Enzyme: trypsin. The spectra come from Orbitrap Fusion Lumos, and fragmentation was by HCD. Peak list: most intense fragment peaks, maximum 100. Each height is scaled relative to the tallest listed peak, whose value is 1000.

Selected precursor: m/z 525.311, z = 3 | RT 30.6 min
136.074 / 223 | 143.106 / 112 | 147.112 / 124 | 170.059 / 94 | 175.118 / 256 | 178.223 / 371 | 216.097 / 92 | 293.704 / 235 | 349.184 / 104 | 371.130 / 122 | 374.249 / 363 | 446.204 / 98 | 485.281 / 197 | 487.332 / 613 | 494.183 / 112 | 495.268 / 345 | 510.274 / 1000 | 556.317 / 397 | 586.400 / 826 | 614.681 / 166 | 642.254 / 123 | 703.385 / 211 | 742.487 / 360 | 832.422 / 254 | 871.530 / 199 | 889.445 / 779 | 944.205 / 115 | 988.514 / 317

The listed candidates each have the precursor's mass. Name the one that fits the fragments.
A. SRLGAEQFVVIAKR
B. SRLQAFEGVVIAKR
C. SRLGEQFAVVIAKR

The peptide is SRLQAFEGVVIAKR (B). For the b and y ions, the match counts are 8 for A, 13 for B and 7 for C.

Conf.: very strong
Assigned peaks: 175.118 = y1 | 374.249 = y3 | 487.332 = y4 | 586.400 = y5 | 293.704 = y5²⁺ | 742.487 = y7 | 871.530 = y8 | 485.281 = b4 | 556.317 = b5 | 703.385 = b6 | 832.422 = b7 | 889.445 = b8 | 988.514 = b9